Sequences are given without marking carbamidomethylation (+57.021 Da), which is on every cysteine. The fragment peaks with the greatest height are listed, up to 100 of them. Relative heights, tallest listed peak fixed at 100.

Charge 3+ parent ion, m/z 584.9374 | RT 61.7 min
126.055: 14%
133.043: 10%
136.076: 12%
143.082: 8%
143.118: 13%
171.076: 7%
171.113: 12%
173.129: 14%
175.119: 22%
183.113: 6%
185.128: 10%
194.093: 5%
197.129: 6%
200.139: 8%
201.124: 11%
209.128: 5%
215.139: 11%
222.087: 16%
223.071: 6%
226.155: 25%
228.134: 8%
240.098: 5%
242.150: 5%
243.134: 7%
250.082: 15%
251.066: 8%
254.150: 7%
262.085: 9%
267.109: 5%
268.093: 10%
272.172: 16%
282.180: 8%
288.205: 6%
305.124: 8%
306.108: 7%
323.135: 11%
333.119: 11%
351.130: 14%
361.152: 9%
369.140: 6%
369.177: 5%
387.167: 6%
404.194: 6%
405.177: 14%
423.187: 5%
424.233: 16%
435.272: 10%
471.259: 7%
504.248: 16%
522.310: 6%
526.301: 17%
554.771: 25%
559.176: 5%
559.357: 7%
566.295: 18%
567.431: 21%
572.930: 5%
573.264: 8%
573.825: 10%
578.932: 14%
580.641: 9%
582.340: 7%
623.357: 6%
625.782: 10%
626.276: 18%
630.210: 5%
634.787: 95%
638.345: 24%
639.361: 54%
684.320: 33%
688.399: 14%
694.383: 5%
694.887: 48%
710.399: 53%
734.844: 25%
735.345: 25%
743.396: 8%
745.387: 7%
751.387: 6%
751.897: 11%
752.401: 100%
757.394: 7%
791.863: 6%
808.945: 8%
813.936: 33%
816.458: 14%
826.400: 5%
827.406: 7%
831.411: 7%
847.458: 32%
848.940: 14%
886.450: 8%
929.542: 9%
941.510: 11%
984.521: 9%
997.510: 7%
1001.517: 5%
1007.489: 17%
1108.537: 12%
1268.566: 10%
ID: [+42.0106]-QNTVCTCHAGFFLR, 99%
Modifications: acetylation on the N-terminus
Intensity explained: 40%
From protein: Tumor necrosis factor receptor superfamily member 1A (TNFRSF1A, P19438)
Protein positions: 162-175
Species: Homo sapiens
Residues the ladder does not order: none
Fragment assignments:
634.79  y10^2
639.36  y5
710.40  y6
684.32  y11^2
847.46  y7
735.35  y12^2 isotope
554.77  y9^2
734.84  y12^2
175.12  y1
626.28  y10-NH3^2
1007.49  y8
424.23  y7^2
504.25  y8^2
578.93  parent-H2O^3
1108.54  y9
435.27  y3
133.04  immonium C(cam)
1268.57  y10
268.09  b2-NH3
625.78  y10-H2O^2
361.15  TVC internal
143.08  a1
171.08  b1
582.34  y4
288.21  y2
369.14  b3-NH3
791.86  y13^2
267.11  b2-H2O
559.18  CTCH internal

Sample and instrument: The sample comes from Homo sapiens. Recorded for this sample: strain: A549; material: cells; treatment: TNF-alpha; extract: FLAG-TNF receptor complex pull-down, in-gel digestion; method: SILAC labelling; fraction: 6. The digestion used trypsin. MS2 fragmentation method: HCD.